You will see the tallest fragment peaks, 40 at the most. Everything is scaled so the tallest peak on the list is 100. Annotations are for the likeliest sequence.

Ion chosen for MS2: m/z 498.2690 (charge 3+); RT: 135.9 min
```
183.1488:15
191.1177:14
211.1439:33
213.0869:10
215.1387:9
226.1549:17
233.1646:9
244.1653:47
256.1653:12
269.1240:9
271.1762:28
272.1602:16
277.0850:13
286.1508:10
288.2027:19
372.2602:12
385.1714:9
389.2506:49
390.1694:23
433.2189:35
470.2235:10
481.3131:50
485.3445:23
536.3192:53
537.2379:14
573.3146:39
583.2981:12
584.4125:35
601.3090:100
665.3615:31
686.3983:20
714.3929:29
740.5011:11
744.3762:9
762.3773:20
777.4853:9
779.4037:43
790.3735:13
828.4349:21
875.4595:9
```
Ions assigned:
  288.2027 y2+
  389.2506 y3+
  536.3192 y4+
  665.3615 y5+
  779.4037 y6+
  286.1508 b2+
  433.2189 b3+
  601.3090 b5+
  714.3929 b6+
  828.4349 b7+
  271.1762 y2-NH3+
  762.3773 y6-NH3+
  875.4595 y7-NH3+
  269.1240 b2-NH3+
  583.2981 b5-H2O+
  573.3146 a5+
  686.3983 a6+
  215.1387 internal-TI
Candidate: ERFPALNEFTIR
Estimated confidence: high
Not ruled out: -
Mods: none | Molecular formula: C68H105N19O19 | Theoretical neutral mass: 1491.7834 Da | Precursor error: +1.2 ppm | Intensity explained: 57% | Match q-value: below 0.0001 | From protein: Endonuclease MutS2 (mutS2, Q8KFJ2) | Position in protein: 116-127 | Organism: Chlorobaculum tepidum | Measured neutral mass: 1491.785 Da | Residues the ladder does not order: E1-R2, P4-A5, I11-R12
Probably mixed in: M(+15.99)ELFLTGVVLKPK, 3+, precursor 497.63. Ions: y2+ 244.1653, b2+ 277.0850, y3+ 372.2602, b3+ 390.1694, y4+ 485.3445, b4+ 537.2379, y5+ 584.4125, y7+ 740.5011

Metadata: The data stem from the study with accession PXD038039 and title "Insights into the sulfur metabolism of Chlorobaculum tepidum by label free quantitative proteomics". The origin of the sample is Chlorobaculum tepidum TLS. Experimental condition: material: whole cell lysate; time: 20 hours post incubation. Digestion: trypsin. Precursors were fragmented using HCD.